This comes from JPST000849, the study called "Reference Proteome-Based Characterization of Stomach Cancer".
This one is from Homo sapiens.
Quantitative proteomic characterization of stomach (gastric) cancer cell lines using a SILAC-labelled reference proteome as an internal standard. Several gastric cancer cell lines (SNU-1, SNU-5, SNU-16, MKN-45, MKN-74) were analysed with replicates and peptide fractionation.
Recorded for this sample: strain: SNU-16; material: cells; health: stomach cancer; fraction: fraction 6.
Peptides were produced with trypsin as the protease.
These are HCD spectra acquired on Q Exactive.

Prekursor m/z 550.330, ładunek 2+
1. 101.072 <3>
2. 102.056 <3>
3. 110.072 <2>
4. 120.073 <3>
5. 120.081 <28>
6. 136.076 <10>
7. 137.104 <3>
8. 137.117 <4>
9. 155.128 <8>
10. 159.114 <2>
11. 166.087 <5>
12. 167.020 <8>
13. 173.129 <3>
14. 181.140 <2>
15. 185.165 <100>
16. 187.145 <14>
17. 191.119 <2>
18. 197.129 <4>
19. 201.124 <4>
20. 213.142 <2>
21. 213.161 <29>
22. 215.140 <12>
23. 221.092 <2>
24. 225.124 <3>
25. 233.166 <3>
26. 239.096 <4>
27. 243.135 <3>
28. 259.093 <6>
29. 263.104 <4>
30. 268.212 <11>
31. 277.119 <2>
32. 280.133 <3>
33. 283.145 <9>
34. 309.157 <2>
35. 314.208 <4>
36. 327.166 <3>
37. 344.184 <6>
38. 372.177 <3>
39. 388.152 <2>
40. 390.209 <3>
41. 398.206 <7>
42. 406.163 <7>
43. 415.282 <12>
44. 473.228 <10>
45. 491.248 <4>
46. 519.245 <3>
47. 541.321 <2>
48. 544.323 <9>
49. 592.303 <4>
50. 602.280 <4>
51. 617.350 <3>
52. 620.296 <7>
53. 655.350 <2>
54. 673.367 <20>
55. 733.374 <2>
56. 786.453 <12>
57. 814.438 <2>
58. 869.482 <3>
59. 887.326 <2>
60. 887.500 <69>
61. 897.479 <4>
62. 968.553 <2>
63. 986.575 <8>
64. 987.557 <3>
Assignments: 155.13 -> y1, 268.21 -> y2, 415.28 -> y3, 544.32 -> y4, 673.37 -> y5, 786.45 -> y6, 887.50 -> y7, 986.58 -> y8, 213.16 -> b2, 314.21 -> b3, 137.12 -> y1-H2O, 655.35 -> y5-H2O, 869.48 -> y7-H2O, 968.55 -> y8-H2O, 814.44 -> b7-H2O, 185.17 -> a2, 541.32 -> p-H2O^2, 173.13 -> int. VT-CO, 187.15 -> int. TL-CO, 197.13 -> int. TL-H2O, 201.12 -> int. VT, 215.14 -> int. TL, 225.12 -> int. LE-H2O, 243.14 -> int. LE, 259.09 -> int. EE, 277.12 -> int. EF, 344.18 -> int. TLE, 372.18 -> int. LEE, 388.15 -> int. EEF-H2O, 406.16 -> int. EEF, 473.23 -> int. TLEE, 519.25 -> int. LEEF, 102.06 -> Imm-E, 120.08 -> Imm-F
Rank 1: LVTLEEFLK(+8) (very strong)
Modified residues: a heavy SILAC label on K9; Molecular formula: C46[13C]6H86N8[15N]2O15; Bond coverage: 8 of 8; Protein match: Nucleobindin-2 (NUCB2, P80303); Protein positions: 312-320; Taxon: Homo sapiens; Neutral mass: 1098.645 Da; Order not shown by the fragments: none